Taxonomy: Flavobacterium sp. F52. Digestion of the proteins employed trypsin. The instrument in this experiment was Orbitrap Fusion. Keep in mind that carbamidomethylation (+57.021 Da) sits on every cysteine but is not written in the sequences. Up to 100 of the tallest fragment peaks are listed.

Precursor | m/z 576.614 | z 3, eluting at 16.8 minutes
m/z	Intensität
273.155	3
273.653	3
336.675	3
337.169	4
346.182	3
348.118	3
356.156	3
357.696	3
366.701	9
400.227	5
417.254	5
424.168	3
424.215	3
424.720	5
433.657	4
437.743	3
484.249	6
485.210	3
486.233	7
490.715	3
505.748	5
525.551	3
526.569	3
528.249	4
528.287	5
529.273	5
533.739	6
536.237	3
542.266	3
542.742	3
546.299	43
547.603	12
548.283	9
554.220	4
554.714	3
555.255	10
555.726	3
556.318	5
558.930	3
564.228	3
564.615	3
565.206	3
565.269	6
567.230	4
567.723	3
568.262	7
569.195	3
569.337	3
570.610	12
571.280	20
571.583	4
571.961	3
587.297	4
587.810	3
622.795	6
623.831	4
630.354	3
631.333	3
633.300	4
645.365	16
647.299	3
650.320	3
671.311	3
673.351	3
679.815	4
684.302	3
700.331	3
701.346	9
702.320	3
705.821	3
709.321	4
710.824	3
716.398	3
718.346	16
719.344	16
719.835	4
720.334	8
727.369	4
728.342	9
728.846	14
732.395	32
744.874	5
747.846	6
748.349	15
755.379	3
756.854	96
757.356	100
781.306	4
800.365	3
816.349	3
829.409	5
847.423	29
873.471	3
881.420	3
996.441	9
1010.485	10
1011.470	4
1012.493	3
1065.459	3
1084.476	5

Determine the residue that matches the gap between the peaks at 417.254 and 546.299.
The difference is 129.045, which corresponds to glutamate (E), residue mass 129.043.

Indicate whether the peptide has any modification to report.
None to report.

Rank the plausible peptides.
SKGPNSFYDSVENRK
Confidence: 99%

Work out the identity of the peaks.
b3+ at 273.155; y4++ at 273.653; GPNS internal at 356.156; y6-H2O++ at 357.696; y6++ at 366.701; y3-NH3+ at 400.227; y3+ at 417.254; y7++ at 424.215; b5+ at 484.249; y8++ at 505.748; y4-H2O+ at 528.287; y4-NH3+ at 529.273; y4+ at 546.299; y14+++ at 547.603; prec-H2O+++ at 570.610; b6+ at 571.280; y10++ at 622.795; y5+ at 645.365; y11-NH3++ at 671.311; y11++ at 679.815; b7-H2O+ at 700.331; b7+ at 718.346; y12-H2O++ at 719.344; y12-NH3++ at 719.835; y12++ at 728.342; y12++ 13C at 728.846; y6+ at 732.395; y13-H2O++ at 747.846; y13-NH3++ at 748.349; y13++ at 756.854; y13++ 13C at 757.356; y7-H2O+ at 829.409; y7+ at 847.423; b8+ at 881.420; b9+ at 996.441; y8+ at 1010.485; b10-H2O+ at 1065.459